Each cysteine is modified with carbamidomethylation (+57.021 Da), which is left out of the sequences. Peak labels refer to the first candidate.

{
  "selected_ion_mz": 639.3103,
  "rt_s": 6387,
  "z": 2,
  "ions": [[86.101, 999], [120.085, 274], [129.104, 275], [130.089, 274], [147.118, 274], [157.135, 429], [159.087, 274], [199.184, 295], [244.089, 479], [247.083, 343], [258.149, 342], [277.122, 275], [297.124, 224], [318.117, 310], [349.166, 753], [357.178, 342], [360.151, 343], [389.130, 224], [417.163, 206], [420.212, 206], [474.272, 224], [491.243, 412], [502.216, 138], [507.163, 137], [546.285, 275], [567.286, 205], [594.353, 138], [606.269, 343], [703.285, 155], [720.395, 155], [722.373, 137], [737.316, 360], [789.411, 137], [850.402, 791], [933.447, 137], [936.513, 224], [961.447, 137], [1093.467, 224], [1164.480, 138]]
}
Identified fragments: 349.166 y3 +SDK, 420.212 y4 +A, 491.243 y5 +A, 606.269 y6 +D, 737.316 y7 +M, 850.402 y8 +L, 1093.467 y10 +NE, 360.151 y7-H2O^2, 961.447 y9-H2O, 157.135 a2
Candidate peptides:
1. LANELMDAASDK, 99%
Mods: none; Formula: C52H88N14O21S; Calculated mass: 1276.5969 Da; Mass error: +7.1 ppm; Matched intensity: 34%; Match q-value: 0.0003; From protein: Small ribosomal subunit protein uS7 (rpsG, P66609); Position in protein: 119-130; Observed mass: 1276.606 Da

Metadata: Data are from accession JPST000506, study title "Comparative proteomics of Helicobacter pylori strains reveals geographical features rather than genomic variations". Sample conditions: organism: Helicobacter pylori. Proteins were proteolysed with trypsin.